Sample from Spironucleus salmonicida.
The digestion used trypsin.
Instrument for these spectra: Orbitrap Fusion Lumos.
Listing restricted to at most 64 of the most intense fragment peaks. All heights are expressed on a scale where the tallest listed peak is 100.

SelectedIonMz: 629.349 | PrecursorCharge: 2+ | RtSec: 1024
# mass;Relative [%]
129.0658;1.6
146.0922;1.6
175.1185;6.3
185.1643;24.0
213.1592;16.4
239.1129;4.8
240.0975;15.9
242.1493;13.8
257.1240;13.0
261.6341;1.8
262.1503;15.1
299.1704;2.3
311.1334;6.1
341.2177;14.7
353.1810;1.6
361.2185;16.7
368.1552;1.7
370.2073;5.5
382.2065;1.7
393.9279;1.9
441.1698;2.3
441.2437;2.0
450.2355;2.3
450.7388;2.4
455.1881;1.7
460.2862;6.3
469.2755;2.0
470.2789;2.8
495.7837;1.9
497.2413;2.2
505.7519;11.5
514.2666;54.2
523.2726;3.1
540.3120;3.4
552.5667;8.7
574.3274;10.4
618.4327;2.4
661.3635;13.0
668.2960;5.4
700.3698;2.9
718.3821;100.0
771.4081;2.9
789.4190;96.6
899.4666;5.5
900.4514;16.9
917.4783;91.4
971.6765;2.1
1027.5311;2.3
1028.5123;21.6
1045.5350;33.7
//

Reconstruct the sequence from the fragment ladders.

With m/z 629.349 and charge 2+, the precursor has a neutral mass of 1256.683 Da.

y ladder from the C-terminus, baseline water + proton = 19.018:
y1 175.1185: +156.1007 = R
y2 262.1503: +87.0318 = S
y3 361.2185: +99.0682 = V
y4 460.2862: +99.0677 = V
y5 574.3274: +114.0412 = N
y6 661.3635: +87.0361 = S
y7 718.3821: +57.0186 = G
y8 789.4190: +71.0369 = A
y9 917.4783: +128.0593 = Q
y10 1045.5350: +128.0567 = Q
MH+ - last y ion: 212.16 = possibly L/I + V

The b ions, taken from the N-terminus, build up from a proton (1.007):
b2 213.1592: +212.1519 = possibly L/I + V
b3 341.2177: +128.0585 = Q
b4 469.2755: +128.0578 = Q
b5 540.3120: +71.0365 = A

These singly charged ions give only part of the sequence: [212.1519 Da]QQAGSNVVSR.

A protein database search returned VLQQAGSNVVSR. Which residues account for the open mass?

- VL: calculated 212.152, observed 212.1519
Calculated mass 1256.684 Da; observed 1256.683 Da.

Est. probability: 99%
Ions assigned: y_1 175.1185; y_2 262.1503; y_3 361.2185; y_4 460.2862; y_5 574.3274; y_6 661.3635; y_7 718.3821; y_8 789.4190; y_9 917.4783; y_10 1045.5350; y_10++ 523.2726; b_2 213.1592; b_3 341.2177; b_4 469.2755; b_5 540.3120; y_7-H2O 700.3698; y_8-H2O 771.4081; y_9-H2O 899.4666; y_9-NH3 900.4514; y_9-H2O++ 450.2355; y_10-H2O 1027.5311; y_10-NH3 1028.5123; y_10-H2O++ 514.2666; a_2 185.1643; AG internal 129.0658; LQ internal 242.1493; QQ internal 257.1240; LQQ internal 370.2073; LQQA internal 441.2437; y_9-H2O++ isotope 450.7388